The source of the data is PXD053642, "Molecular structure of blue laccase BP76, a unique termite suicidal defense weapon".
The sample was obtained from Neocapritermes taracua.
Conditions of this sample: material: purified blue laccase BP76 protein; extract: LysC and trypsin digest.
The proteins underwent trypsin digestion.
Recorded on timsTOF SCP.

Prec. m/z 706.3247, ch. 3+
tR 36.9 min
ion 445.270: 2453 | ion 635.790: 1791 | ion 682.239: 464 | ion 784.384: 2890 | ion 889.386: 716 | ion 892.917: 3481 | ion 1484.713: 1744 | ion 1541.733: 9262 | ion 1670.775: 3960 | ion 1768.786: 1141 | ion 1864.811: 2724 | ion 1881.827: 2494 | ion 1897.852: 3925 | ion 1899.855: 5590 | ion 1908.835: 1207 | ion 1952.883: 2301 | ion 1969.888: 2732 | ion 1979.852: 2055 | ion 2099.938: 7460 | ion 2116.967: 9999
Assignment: FANNEGTLYWHSHDGLQK [strong, 90%]
Backbone bonds with an ion: 8 of 17; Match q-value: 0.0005; Measured neutral mass: 2115.952 Da; Cleavage: one end was not made by the enzyme
Ions assigned: y4 = 445.270 | y10^2 = 635.790 | y7 = 784.384 | y15^2 = 892.917 | y12 = 1484.713 | y13 = 1541.733 | y14 = 1670.775 | y16-NH3 = 1881.827 | y17-NH3 = 1952.883 | y17 = 1969.888 | prec = 2116.967